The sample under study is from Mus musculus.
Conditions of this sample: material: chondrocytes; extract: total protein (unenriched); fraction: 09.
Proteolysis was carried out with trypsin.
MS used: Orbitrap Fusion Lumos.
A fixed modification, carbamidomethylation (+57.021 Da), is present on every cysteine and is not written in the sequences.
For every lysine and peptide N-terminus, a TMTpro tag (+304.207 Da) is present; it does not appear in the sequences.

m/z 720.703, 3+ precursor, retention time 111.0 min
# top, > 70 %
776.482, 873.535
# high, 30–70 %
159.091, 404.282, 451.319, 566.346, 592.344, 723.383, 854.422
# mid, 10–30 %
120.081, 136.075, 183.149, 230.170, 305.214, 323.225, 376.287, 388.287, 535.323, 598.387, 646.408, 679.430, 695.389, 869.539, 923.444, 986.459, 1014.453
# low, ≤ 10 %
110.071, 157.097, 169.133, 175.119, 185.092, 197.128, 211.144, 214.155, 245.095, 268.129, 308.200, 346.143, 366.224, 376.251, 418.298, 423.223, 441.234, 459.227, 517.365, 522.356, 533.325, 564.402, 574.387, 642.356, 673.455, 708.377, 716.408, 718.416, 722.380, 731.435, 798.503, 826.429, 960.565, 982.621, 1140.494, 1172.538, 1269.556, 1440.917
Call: VMGMMCWSPPLDK, near certain, 99%
Modified residues: only the fixed ones
Elemental formula: C83[13C]14H156N18[15N]4O24S4
Calculated mass: 2159.0897 Da
Intensity explained: 69%
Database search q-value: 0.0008
Protein: Glutaminase kidney isoform, mitochondrial (Gls, D3Z7P3)
Species: Mus musculus
Neutral mass: 2159.087 Da
Fragment annotation: 157.097: SP-CO internal; 159.091: immonium W; 183.149: PL-CO internal; 185.092: SP internal; 211.144: PL internal; 305.214: tag ion; 376.287: a1; 404.282: b1; 423.223: PPLD internal; 451.319: y1; 535.323: b2; 566.346: y2; 592.344: b3; 679.430: y3; 695.389: a4; 723.383: b4; 776.482: y4; 826.429: a5; 854.422: b5; 873.535: y5; 960.565: y6; 986.459: a6; 1014.453: b6; 1269.556: b8-H2O